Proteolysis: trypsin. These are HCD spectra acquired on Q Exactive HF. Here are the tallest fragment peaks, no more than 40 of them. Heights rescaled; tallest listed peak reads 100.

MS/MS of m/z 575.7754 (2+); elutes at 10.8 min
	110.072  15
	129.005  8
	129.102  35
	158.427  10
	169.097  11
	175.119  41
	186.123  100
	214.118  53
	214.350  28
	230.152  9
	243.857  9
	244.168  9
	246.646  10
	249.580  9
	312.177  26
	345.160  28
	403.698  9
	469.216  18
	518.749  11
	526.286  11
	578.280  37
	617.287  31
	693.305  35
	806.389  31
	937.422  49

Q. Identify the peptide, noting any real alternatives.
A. NVMIDHEHR (prob. 0.99)

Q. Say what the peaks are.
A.
y1 175.119
y2 312.177
y4 578.280
y5 693.305
y6 806.389
y6++ 403.698
y7 937.422
y7++ 469.216
y8++ 518.749
b2 214.118
b3 345.160
a2 186.123
H immonium 110.072

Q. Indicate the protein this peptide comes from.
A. Casein kinase II subunit alpha (CSNK2A1, P68400), residues 161 to 169 (other genes whose proteins hold it: 1).

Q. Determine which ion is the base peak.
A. For m/z 186.123, the assignment is a2: the first 2 residues (NV), charge 1+, minus CO.

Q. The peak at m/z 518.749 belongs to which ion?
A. The peak at m/z 518.749 comes from y8++, that is, the last 8 residues (VMIDHEHR), charge 2+.

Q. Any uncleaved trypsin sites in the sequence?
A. None.